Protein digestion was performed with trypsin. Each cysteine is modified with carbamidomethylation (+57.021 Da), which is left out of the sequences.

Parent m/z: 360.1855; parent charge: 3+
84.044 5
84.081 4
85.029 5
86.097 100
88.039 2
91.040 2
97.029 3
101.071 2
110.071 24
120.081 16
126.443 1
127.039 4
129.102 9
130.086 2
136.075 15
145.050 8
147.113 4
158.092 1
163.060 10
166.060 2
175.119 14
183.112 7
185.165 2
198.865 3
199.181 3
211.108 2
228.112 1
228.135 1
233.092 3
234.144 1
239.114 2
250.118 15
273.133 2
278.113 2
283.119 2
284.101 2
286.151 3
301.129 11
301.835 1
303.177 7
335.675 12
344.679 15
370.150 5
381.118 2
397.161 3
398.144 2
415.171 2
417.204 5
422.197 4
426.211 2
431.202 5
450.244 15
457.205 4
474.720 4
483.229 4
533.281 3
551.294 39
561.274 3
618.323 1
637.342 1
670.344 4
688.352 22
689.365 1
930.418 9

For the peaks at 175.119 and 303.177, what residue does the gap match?
The gap is 128.058, which matches glutamine (Q), residue mass 128.059.

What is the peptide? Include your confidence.
- LNYHTFQR, 99%

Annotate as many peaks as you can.
175.119 y1, 303.177 y2, 450.244 y3, 551.294 y4, 688.352 y5, 344.679 y5++, 426.211 y6++, 483.229 y7++, 228.135 b2, 158.092 y1-NH3, 286.151 y2-NH3, 533.281 y4-H2O, 670.344 y5-H2O, 335.675 y5-H2O++, 417.204 y6-H2O++, 474.720 y7-NH3++, 211.108 b2-NH3, 239.114 int. HT, 250.118 int. NY-CO, 273.133 int. YH-CO, 278.113 int. NY, 301.129 int. YH, 415.171 int. NYH, 84.044 Q-NH3 immonium, 86.097 L/I immonium, 101.071 Q immonium, 110.071 H immonium, 120.081 F immonium, 136.075 Y immonium

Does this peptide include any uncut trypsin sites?
Zero missed sites.

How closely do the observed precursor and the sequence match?
The computed m/z is 360.1858; the error is therefore -0.8 ppm.

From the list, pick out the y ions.
y1, y2, y3, y4, y5, y6 and y7.

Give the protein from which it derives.
Glutaminase GtaA (SMACR_06286, A0A8S8ZZ04), residues 182 to 189.